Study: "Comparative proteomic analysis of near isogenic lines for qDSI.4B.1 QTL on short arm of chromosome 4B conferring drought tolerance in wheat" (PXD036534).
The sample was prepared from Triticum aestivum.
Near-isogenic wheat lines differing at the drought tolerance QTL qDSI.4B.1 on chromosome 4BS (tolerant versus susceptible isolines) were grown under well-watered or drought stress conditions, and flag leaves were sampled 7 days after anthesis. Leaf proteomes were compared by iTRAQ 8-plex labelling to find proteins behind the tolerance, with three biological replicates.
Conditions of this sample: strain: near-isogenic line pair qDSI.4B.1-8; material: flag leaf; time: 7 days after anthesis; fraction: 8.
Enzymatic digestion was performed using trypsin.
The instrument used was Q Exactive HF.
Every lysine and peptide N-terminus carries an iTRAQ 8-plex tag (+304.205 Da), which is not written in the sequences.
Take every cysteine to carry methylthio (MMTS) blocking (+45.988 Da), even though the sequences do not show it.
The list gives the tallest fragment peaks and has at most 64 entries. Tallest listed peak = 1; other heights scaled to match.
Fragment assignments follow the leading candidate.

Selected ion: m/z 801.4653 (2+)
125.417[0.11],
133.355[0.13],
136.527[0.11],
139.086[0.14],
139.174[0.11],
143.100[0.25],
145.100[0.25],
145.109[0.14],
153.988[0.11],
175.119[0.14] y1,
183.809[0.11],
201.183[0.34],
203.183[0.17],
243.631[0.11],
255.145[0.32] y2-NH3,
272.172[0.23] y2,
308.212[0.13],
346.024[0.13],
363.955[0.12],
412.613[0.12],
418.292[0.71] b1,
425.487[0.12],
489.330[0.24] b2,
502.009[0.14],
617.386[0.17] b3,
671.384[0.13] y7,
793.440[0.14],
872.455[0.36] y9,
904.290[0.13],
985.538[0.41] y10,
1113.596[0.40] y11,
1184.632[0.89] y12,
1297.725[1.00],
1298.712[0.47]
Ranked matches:
#1 IAQLSNTAAGVPR: 0.99
Elemental formula: C62[13C]7H120N21[15N]O21
Monoisotopic mass: 1600.9204 Da
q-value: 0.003